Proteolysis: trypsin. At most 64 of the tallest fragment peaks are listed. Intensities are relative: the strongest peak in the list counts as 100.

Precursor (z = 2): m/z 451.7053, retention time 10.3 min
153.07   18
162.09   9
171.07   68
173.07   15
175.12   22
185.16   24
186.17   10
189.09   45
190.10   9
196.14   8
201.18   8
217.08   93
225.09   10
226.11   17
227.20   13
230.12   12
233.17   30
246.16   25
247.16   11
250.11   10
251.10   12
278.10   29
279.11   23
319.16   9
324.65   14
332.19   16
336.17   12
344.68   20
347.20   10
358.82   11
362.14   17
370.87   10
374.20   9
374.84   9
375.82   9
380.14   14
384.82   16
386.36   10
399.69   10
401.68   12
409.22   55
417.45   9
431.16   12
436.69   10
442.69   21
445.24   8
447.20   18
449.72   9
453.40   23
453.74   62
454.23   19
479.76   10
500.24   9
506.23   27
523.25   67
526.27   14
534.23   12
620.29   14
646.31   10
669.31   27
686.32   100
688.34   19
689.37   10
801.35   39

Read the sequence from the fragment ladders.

The precursor ion (m/z 451.7053, charge 2+) has a neutral mass of 901.396 Da.

y series, reading in from the C-terminus, initial value water plus a proton (19.018):
y1 175.12: +156.10 = R
y3 409.22: +234.10 = possibly A + Y, or F + S, or H + P
y4 523.25: +114.03 = N
y5 686.32: +163.07 = Y
y6 801.35: +115.03 = D
Step from the last y ion to MH+: 101.05 = T

Reading the b ions from the N-terminus, with a proton (1.007) as the start:
b2 217.08: +216.07 = possibly D + T, or E + S
b3 380.14: +163.06 = Y

Sequence with mass gaps: TDYN(234.10 Da)R.

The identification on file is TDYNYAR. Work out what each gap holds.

234.10: YA, 234.100 by calculation
Peptide mass: 901.393 Da (calculated).

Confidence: highly likely
Annotated peaks: y5 = 686.32; b2 = 217.08; y4 = 523.25; y3 = 409.22; a2 = 189.09; y6 = 801.35; y4-NH3 = 506.23; y5-NH3 = 669.31; y1 = 175.12; p-H2O^2 = 442.69; b3-H2O = 362.14; b3 = 380.14